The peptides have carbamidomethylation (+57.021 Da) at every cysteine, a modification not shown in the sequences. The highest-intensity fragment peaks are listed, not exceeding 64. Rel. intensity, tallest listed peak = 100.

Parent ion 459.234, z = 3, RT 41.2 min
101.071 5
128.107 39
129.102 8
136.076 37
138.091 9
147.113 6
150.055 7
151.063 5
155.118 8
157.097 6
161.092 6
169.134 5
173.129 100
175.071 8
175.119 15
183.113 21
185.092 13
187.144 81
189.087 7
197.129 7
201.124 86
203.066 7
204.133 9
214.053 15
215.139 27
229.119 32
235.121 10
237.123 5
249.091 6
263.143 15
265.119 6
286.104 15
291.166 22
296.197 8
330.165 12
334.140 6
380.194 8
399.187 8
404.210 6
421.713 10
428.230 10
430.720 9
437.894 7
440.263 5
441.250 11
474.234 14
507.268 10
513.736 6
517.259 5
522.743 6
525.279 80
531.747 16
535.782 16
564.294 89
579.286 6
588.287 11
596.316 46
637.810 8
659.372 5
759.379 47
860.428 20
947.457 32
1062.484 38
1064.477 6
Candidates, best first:
  VTLDSTYAPHSGK (prob. 99%)
Formula: C60H94N16O21 | Calculated mass: 1374.6779 Da | Matched intensity: 73% | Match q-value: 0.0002 | From protein: Vdac-1 (WBGene00091110, A0A2A6BH84) | Taxon: Pristionchus pacificus | Precursor neutral mass: 1374.680 Da
Peaks accounted for: 147.11 = y1 +K; 204.13 = y2 +G; 291.17 = y3 +S; 428.23 = y4 +H; 525.28 = y5 +P; 263.14 = y5^2+; 596.32 = y6 +A; 759.38 = y7 +Y; 380.19 = y7^2+; 860.43 = y8 +T; 430.72 = y8^2+; 947.46 = y9 +S; 474.23 = y9^2+; 1062.48 = y10 +D; 531.75 = y10^2+; 588.29 = y11^2+ +L; 201.12 = b2 +VT; 129.10 = y1-H2O; 507.27 = y5-H2O; 579.29 = y6-NH3; 421.71 = y8-H2O^2+; 522.74 = y10-H2O^2+; 183.11 = b2-H2O; 296.20 = b3-H2O; 173.13 = a2; 161.09 = internal ST-CO; 175.07 = internal DS-CO; 187.14 = internal TL-CO; 189.09 = internal ST; 197.13 = internal TL-H2O; 203.07 = internal DS; 215.14 = internal TL; 229.12 = internal LD; 235.12 = internal PH; 237.12 = internal TY-CO; 265.12 = internal TY; 330.17 = internal TLD; 136.08 = Imm-Y

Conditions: The study covers Caenorhabditis briggsae and Pristionchus pacificus. Experimental condition: material: whole animals (gravid adults); genotype: wild type; treatment: IgG control (rabbit IgG); time: adult; extract: immunoprecipitation. Proteolysis was carried out with trypsin. The fragmentation method was HCD, and the measurements were made on Q Exactive Plus.